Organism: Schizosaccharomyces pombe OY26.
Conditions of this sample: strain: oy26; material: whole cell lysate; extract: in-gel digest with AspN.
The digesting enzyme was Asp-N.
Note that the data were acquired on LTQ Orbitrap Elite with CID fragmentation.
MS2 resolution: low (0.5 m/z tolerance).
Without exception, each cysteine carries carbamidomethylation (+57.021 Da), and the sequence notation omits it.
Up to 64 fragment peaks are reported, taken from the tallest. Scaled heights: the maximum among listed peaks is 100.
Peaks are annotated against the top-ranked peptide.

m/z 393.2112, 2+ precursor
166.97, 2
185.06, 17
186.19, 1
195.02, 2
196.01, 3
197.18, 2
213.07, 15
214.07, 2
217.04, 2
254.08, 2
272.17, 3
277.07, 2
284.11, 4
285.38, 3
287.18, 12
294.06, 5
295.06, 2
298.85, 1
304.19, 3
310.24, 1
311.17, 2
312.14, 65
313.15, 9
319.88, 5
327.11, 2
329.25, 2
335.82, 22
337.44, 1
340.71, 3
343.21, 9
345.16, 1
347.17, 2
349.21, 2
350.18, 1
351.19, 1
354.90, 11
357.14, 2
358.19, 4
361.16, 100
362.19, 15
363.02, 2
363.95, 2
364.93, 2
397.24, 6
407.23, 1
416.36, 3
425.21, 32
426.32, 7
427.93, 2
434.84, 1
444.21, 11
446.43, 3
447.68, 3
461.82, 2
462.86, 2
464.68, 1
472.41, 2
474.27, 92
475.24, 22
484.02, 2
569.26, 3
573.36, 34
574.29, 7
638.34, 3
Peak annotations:
y(2) +RE: 304.19
y(3) +G: 361.16
y(4) +I: 474.27
y(5) +V: 573.36
y(6)^2+ +P: 335.82
b(2) +DP: 213.07
b(3) +V: 312.14
b(4) +I: 425.21
b(6) +GR: 638.34
y(3)-H2O: 343.21
b(3)-H2O: 294.06
a(2): 185.06
a(3): 284.11
a(4): 397.24
y(5)^2+ or y(2)-NH3: 287.18
y(3) isotope: 362.19
b(4) isotope: 426.32
y(4) isotope: 475.24
y(5) isotope: 574.29
Proposed sequence: DPVIGRE (0.99)
Modifications: none; Monoisotopic mass: 784.4079 Da; Error: -0.1 ppm; Intensity explained: 80%; Bonds covered: 6 of 6; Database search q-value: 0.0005; Observed mass: 784.408 Da; Order taken from the database: none